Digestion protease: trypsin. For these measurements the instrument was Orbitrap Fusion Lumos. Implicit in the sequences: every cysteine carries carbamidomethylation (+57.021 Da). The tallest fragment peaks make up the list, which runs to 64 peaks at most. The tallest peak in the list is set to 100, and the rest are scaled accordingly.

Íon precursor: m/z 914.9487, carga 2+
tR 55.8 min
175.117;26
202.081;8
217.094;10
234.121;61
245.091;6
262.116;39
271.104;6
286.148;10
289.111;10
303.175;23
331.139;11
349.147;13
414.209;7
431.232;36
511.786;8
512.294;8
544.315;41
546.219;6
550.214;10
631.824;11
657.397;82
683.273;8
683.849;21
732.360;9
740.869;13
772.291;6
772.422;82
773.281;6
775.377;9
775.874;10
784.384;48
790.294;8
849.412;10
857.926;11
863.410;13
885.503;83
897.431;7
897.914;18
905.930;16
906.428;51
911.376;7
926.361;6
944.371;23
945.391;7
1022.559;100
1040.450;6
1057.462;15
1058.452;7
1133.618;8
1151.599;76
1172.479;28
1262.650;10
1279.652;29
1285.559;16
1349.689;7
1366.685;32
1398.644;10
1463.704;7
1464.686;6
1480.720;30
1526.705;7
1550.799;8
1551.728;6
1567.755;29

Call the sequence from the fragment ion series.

Neutral precursor mass: 1827.883 Da, from m/z 914.9487 at charge 2+.

y series, C-terminal residue first, counted from water plus a proton (19.018):
y1 175.117: +156.099 = R
y2 303.175: +128.058 = Q
y3 431.232: +128.057 = Q
y4 544.315: +113.083 = L/I
y5 657.397: +113.082 = L/I
y6 772.422: +115.025 = D
y7 885.503: +113.081 = L/I
y8 1022.559: +137.056 = H
y9 1151.599: +129.040 = E
y10 1279.652: +128.053 = Q
y11 1366.685: +87.033 = S
y12 1480.720: +114.035 = N
y13 1567.755: +87.035 = S
What remains between the final y ion and the whole peptide (MH+)? 261.14 = an open gap

Start at 1.007 (a proton) and follow the b series from the N-terminus:
b2 262.116: +261.109 = possibly F + N (order not shown)
b3 349.147: +87.031 = S
b5 550.214: +201.067 = possibly N + S (order not shown)
b ion 944.371: +394.157 = an open gap
b ion 1057.462: +113.091 = L/I
b ion 1172.479: +115.017 = D
b ion 1285.559: +113.080 = L/I
b ion 1398.644: +113.085 = L/I
b ion 1526.705: +128.061 = Q
The last b ion falls 284.17 short of MH+ minus water, which corresponds to possibly Q + R (order not shown)

Partial sequence: [261.109 Da]SNSQEHLDLLQQR. I and L are not distinguished.

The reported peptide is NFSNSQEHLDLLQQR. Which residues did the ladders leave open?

261.109 = NF (calculated 261.111)
Calculated mass 1827.886 Da; observed 1827.883 Da.

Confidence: near certain, 99%
Annotation: y1 at 175.12, internal SN at 202.08, a2 at 234.12, b2-NH3 at 245.09, b2 at 262.12, y2-NH3 at 286.15, internal SNS at 289.11, y2 at 303.18, b3-H2O at 331.14, b3 at 349.15, y3-NH3 at 414.21, y3 at 431.23, y8(2+) at 511.79, y4 at 544.32, b5 at 550.21, y10-NH3(2+) at 631.82, y5 at 657.40, y11(2+) at 683.85, y12-NH3(2+) at 732.36, y12(2+) at 740.87, y6 at 772.42, y13-H2O(2+) at 775.38, y13-NH3(2+) at 775.87, y13(2+) at 784.38, b7-NH3 at 790.29, y14-NH3(2+) at 849.41, y14(2+) at 857.93, y7 at 885.50, parent-H2O(2+) at 905.93, parent-NH3(2+) at 906.43, b8-H2O at 926.36, b8 at 944.37, y8 at 1022.56, b9 at 1057.46, y9 at 1151.60, b10 at 1172.48, y10-NH3 at 1262.65, y10 at 1279.65, b11 at 1285.56, y11 at 1366.69, b12 at 1398.64, y12-NH3 at 1463.70, y12 at 1480.72, b13 at 1526.71, y13 at 1567.76